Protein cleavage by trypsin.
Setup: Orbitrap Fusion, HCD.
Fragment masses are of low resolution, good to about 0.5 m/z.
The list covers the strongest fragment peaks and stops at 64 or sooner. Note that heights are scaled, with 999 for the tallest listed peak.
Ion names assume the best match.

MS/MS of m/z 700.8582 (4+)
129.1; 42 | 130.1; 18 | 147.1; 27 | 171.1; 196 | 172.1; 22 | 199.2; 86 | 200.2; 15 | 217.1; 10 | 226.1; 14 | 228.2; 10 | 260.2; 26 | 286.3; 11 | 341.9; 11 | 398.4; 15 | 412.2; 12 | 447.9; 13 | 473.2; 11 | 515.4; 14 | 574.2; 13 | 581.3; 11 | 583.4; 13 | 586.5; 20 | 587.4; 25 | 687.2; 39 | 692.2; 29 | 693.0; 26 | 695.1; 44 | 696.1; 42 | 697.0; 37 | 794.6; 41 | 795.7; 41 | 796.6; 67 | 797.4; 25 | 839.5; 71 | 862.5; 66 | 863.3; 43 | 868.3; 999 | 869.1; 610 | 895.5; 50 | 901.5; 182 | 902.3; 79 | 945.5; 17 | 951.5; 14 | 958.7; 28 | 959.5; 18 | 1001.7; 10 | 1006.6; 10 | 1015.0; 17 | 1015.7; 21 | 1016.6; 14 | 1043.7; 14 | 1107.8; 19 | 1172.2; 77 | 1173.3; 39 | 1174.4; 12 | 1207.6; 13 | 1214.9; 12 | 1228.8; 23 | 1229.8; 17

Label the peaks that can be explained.
y1 +K 147.1, y2 +L 260.2, y14++ 794.6, y23+++ 868.3, y24+++ +V 901.5, b2 +VV 199.2, y1-H2O 129.1, a2 171.1

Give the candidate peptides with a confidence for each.
VVSENSRQELASQAERAEELGQELK (99%)

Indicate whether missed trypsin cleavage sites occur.
The sequence shows 2: after R7 and R16.

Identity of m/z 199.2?
Peak at m/z 199.2, assigned b2: the first 2 residues (VV), charge 1+.

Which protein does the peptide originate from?
Nuclear mitotic apparatus protein 1 (Numa1, E9Q7G0), residues 1302 to 1326.

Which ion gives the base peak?
You are looking at y23+++ at m/z 868.3, which corresponds to the last 23 residues (SENSRQELASQAERAEELGQELK), charge 3+.